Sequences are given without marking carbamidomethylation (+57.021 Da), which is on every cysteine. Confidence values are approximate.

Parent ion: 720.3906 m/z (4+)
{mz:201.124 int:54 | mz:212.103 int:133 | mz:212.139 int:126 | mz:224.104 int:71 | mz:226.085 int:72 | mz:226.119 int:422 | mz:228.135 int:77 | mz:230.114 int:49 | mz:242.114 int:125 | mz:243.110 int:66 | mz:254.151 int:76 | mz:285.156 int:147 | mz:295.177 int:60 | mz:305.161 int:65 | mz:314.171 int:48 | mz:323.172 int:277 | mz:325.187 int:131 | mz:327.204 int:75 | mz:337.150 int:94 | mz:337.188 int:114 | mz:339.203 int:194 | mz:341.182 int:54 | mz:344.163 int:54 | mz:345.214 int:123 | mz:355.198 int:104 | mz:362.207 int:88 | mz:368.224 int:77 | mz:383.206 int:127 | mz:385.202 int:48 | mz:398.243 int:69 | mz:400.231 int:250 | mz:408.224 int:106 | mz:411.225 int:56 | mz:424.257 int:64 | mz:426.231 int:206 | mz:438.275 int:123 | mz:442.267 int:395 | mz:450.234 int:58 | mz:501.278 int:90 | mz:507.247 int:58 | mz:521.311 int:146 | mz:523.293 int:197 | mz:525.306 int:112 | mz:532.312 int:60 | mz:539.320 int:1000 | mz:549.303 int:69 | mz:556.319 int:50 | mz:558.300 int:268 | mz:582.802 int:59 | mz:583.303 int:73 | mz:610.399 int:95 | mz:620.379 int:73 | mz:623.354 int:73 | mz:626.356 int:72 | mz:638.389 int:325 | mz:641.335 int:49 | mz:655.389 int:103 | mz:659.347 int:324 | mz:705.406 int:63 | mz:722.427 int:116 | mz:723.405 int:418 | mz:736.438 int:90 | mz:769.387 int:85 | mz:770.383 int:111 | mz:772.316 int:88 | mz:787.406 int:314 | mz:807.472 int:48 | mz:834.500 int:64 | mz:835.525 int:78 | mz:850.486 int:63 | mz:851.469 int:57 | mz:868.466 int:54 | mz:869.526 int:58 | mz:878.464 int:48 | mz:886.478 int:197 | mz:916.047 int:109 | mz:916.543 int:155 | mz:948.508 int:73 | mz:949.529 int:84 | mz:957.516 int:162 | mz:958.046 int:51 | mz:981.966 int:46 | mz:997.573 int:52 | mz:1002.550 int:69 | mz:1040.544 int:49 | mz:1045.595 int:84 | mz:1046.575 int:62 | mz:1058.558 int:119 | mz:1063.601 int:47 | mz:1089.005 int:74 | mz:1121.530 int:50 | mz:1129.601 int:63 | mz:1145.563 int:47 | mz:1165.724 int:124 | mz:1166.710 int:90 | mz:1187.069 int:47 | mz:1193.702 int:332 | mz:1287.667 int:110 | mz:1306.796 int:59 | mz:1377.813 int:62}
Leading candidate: GVQPQLVLGGAAQTASLGTATAVQTGTPQR [very likely]
Mods: none; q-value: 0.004; Source protein: Transcription initiation factor TFIID subunit 4 (TAF4, O00268)
Ion assignments:
400.231	y3
501.278	y4
558.300	y5
659.347	y6
787.406	y7
886.478	y8
957.516	y9
1058.558	y10
1129.601	y11
1287.667	y13
285.156	b3
623.354	b6
722.427	b7
383.206	y3-NH3
641.335	y6-H2O
769.387	y7-H2O
770.383	y7-NH3
385.202	y7-H2O++
868.466	y8-H2O
1040.544	y10-H2O
212.103	internal-GTA-H2O
228.135	internal-LGG
230.114	internal-GTA
325.187	internal-VQP
327.204	internal-VLGG
339.203	internal-PQL
438.275	internal-PQLV

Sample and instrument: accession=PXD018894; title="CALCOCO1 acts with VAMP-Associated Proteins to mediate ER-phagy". Taxon: Homo sapiens. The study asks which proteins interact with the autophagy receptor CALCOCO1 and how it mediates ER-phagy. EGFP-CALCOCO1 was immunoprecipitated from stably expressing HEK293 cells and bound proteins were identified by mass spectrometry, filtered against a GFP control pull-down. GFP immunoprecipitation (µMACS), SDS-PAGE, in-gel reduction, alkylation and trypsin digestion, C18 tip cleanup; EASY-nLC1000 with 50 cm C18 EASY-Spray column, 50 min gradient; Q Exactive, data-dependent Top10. Sample conditions: strain: Flp-In T-REx HEK293; material: cell lysate; genotype: stable expression of EGFP-CALCOCO1; treatment: bait: EGFP-CALCOCO1; extract: GFP immunoprecipitate. For digestion, trypsin was used. Spectra were recorded on Q Exactive using HCD fragmentation.